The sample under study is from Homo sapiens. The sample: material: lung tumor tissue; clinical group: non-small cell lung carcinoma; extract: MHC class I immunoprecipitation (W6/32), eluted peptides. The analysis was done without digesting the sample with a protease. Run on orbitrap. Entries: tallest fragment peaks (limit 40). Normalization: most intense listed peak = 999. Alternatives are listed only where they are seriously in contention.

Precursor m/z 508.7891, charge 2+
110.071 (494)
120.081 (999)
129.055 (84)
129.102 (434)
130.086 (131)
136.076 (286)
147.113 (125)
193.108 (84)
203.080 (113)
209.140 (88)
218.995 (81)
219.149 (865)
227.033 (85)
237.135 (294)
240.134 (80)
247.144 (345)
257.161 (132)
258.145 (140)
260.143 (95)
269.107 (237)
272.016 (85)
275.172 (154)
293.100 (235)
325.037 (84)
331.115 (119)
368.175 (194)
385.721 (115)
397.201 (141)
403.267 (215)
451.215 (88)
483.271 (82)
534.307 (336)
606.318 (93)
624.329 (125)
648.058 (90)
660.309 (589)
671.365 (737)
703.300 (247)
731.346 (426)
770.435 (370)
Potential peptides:
- FVVHMKQK: 99%
Modified residues: none; Molecular formula: C47H77N13O10S; Calculated monoisotopic mass: 1015.5637 Da; Mass error: -0.1 ppm; Matched intensity: 69%; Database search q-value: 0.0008; From protein: Protein S100-A10 (S100A10, P60903); Location: 87-94; Residues whose order the peaks leave open: F1-V2
Fragment annotation: {"110.071": "imm H", "120.081": "imm F", "129.102": "y1-H2O", "130.086": "y1-NH3", "147.113": "y1", "209.140": "int VH-CO", "219.149": "a2", "237.135": "int VH", "247.144": "b2", "257.161": "y2-H2O", "258.145": "y2-NH3", "260.143": "int MK", "269.107": "int HM", "275.172": "y2", "368.175": "int VHM", "385.721": "y6++", "397.201": "int HMK", "403.267": "y3", "483.271": "b4", "534.307": "y4", "671.365": "y5", "770.435": "y6"}